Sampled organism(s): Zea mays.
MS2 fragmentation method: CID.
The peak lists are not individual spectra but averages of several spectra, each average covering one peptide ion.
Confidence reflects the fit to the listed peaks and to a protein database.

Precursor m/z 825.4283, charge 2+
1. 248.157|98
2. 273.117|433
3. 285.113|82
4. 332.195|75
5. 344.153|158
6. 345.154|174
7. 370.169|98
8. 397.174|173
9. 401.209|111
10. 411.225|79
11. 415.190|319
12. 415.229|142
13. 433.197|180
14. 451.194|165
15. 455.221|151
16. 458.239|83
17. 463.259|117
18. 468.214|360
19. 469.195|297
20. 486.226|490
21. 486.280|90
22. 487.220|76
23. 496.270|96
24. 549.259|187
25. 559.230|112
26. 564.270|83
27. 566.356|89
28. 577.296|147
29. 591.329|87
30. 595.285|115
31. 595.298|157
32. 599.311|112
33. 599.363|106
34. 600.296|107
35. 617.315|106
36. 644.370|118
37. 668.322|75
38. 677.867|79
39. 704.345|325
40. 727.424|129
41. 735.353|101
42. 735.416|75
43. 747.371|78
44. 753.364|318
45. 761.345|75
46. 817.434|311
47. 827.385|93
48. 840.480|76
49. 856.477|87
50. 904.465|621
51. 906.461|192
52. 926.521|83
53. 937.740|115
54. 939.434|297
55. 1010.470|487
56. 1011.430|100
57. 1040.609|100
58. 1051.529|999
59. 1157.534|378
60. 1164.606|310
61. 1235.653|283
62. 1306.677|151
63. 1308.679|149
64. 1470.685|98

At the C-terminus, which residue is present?
Lysine (K)

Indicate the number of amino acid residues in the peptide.
Residues: 17.

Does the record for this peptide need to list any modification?
No, none to report.

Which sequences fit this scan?
SNAAAAIFSLSALDGNK (0.99)

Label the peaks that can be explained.
b3	273.117
internal AIF	332.195
b4	344.153
b5-H2O	397.174
b5	415.190
y4	433.197
b6-H2O	468.214
b6-NH3	469.195
b6	486.226
b7	599.311
y6-NH3	600.296
y6	617.315
y7	704.345
y8	817.434
y9	904.465
y10	1051.529
y11	1164.606
y12	1235.653
y13	1306.677

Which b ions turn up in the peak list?
b3, b4, b5, b6 and b7.

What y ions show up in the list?
y4, y6, y7, y8, y9, y10, y11, y12 and y13.